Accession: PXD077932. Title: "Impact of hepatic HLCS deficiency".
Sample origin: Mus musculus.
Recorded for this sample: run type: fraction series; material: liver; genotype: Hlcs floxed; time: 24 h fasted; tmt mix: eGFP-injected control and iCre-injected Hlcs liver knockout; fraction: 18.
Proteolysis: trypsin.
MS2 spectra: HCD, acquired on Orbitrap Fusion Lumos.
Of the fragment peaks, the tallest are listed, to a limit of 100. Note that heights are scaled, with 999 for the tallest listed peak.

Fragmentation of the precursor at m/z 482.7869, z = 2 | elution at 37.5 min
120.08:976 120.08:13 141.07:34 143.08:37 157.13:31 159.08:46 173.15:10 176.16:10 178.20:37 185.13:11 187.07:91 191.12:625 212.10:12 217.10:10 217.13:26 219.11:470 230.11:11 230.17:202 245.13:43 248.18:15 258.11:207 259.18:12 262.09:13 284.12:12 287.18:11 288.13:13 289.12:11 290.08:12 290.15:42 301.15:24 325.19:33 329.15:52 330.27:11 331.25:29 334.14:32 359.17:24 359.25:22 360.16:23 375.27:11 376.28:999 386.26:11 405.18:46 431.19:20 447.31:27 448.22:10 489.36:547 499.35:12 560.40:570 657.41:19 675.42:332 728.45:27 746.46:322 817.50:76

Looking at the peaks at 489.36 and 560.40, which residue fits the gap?
A residue mass of 71.04, that of alanine (A), matches the observed gap of 71.04.

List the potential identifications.
FAADAIK[TMT6plex] (very strong, 99%)

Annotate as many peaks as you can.
120.08 is imm F | 143.08 is int. AA | 157.13 is int. AI-CO | 159.08 is int. AD-CO | 185.13 is int. AI | 187.07 is int. AD | 191.12 is a2 | 219.11 is b2 | 230.17 is cleaved tag | 258.11 is int. AAD | 290.15 is b3 | 329.15 is int. AADA | 359.25 is y1-NH3 | 376.28 is y1 | 405.18 is b4 | 489.36 is y2 | 560.40 is y3 | 657.41 is y4-H2O | 675.42 is y4 | 728.45 is y5-H2O | 746.46 is y5 | 817.50 is y6

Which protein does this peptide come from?
Transaldolase (Taldo1, Q93092), residues 315 to 321.

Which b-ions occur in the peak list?
b2, b3 and b4.